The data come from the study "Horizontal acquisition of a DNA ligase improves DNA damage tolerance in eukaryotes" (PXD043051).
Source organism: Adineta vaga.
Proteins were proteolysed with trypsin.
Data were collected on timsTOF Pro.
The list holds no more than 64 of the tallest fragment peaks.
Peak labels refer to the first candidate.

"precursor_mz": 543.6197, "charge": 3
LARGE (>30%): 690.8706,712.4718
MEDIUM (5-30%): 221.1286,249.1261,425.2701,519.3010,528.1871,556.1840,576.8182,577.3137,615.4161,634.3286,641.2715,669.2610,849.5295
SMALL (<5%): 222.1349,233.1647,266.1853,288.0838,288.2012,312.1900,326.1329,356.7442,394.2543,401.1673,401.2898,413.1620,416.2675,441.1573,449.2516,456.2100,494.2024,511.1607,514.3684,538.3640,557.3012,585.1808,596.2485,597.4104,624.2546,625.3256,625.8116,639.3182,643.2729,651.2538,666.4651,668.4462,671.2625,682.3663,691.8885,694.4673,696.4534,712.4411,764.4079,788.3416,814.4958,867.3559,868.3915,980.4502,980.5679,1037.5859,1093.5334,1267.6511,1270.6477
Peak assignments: [(712.4718, "y(6)"), (690.8706, "y(12)++"), (849.5295, "y(7)"), (425.2701, "y(7)++"), (615.4161, "y(5)"), (221.1286, "a(2)"), (519.3010, "y(9)++"), (576.8182, "y(10)++"), (249.1261, "b(2)"), (401.2898, "y(3)"), (416.2675, "y(7)-H2O++"), (682.3663, "y(12)-NH3++"), (764.4079, "y(13)++"), (401.1673, "internal-VEDG"), (441.1573, "internal-DGMH"), (514.3684, "y(4)"), (356.7442, "y(6)++"), (312.1900, "internal-PTI"), (538.3640, "internal-PTIII"), (288.2012, "y(2)"), (1037.5859, "y(9)"), (597.4104, "y(5)-H2O"), (694.4673, "y(6)-H2O"), (980.5679, "y(8)"), (449.2516, "internal-HPTI")]
Putative peptide: TFVEDGMHPTIIIR (0.99)
Modified residues: none; Precursor error: -1.2 ppm; Matched intensity: 65%; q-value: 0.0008; From protein: T-complex protein 1 subunit eta (EDS130_LOCUS17180, A0A814K0Z8); Protein positions: 503-516; Residues the ladder does not order: V3-E4, I13-R14